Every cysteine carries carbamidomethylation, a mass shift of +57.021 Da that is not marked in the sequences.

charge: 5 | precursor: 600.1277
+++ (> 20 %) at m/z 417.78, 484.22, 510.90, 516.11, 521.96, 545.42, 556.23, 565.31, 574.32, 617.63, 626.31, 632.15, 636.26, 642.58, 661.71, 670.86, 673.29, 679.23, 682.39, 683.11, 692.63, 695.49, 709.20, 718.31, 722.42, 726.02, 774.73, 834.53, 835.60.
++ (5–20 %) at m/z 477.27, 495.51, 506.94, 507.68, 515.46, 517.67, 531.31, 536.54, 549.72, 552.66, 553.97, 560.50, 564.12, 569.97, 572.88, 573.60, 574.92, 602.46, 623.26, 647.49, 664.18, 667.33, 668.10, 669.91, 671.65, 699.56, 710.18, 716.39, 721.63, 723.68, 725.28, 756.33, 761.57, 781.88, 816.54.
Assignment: DRCGLLLERHAKIATDGQKPFLKKDS, probability 99%
Monoisotopic mass: 2995.6026 Da
Precursor mass error: -0.1 ppm
Share of listed intensity explained: 20%
Residues whose order the peaks leave open: D1-K12, A14-Q18, P20-L22, K23-S26
Peak annotations: 477.27: y4, 521.96: b13^3, 679.23: b18^3, 718.31: y13^2, 774.73: y14^2, 781.88: b13^2, 834.53: y7, 835.60: y7 isotope

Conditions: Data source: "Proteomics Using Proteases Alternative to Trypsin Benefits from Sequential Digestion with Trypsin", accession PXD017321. The sample analysed here came from Schizosaccharomyces pombe OY26. Recorded for this sample: strain: oy26; material: whole cell lysate; extract: in-gel digest with AspN. The protease here was Asp-N. The fragmentation method was CID, and the measurements were made on LTQ Orbitrap Elite. Low-resolution MS/MS; allow 0.5 m/z on fragment masses.